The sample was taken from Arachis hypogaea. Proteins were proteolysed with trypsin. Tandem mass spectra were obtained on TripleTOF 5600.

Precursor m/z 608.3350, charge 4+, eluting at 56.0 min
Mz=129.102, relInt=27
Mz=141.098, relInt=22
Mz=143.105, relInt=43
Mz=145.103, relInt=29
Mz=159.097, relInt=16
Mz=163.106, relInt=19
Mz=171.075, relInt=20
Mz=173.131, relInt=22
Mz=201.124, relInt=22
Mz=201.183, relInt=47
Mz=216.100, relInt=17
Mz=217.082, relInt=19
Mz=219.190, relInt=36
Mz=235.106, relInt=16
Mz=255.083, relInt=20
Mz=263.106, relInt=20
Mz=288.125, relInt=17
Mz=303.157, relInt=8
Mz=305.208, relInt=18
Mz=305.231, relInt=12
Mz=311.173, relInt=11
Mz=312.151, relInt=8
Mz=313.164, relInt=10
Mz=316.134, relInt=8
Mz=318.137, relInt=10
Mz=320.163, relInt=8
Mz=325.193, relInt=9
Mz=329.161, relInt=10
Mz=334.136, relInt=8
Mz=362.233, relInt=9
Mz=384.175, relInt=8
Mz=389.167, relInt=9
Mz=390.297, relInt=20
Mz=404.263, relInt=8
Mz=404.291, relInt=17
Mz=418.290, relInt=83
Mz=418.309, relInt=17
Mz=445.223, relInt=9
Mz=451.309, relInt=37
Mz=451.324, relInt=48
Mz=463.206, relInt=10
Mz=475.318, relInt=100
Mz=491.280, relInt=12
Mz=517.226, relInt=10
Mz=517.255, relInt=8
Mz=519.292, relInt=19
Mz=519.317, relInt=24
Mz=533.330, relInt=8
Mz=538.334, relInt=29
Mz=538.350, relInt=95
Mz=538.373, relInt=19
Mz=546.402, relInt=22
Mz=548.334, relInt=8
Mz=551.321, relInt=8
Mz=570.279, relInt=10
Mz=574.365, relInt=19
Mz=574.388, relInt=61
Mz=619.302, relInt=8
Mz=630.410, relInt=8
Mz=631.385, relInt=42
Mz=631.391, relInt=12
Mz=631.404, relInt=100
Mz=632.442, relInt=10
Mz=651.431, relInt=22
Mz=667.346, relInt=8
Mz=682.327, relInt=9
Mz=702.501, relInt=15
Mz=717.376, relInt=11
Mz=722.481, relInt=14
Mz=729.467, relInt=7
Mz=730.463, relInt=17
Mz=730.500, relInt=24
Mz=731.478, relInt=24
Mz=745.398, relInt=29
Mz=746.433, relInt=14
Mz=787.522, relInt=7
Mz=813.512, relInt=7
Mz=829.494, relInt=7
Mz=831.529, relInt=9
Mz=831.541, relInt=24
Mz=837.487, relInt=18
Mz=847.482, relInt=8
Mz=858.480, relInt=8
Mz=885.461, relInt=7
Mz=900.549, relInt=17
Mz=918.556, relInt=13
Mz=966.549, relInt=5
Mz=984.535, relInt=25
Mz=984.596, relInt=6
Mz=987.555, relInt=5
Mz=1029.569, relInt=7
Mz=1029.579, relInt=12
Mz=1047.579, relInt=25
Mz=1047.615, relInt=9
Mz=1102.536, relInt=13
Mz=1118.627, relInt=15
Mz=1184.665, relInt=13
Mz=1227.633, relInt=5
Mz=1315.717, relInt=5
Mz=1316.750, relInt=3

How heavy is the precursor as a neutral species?
It is 2429.311 Da, since (m/z − 1.00728) × 4 gives that value.

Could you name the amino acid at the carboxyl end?
Residue: lysine (K).

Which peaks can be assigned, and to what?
{"b4": 631.404, "b2": 475.318, "y2": 538.350, "b1": 418.290, "b3": 574.388, "y1": 451.324, "a3": 546.402, "y3": 651.431, "a1": 390.297, "whole tag": 305.208, "y5": 837.487, "b5": 730.463, "b7-H2O": 900.549, "b9": 1118.627, "y4": 722.481, "b7": 918.556, "y8": 1184.665, "b8-H2O": 1029.579, "b6": 831.529, "b8": 1047.615, "int. TSEA": 389.167, "int. FDA": 334.136, "b6-H2O": 813.512, "y6": 984.596, "b11-H2O": 1315.717, "y6-H2O": 966.549, "b11-NH3": 1316.750}

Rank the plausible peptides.
(+304.21)-IGVGVTSEAQSIFDALSK(+304.21)
Assignment confidence: 99%

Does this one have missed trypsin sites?
There are none.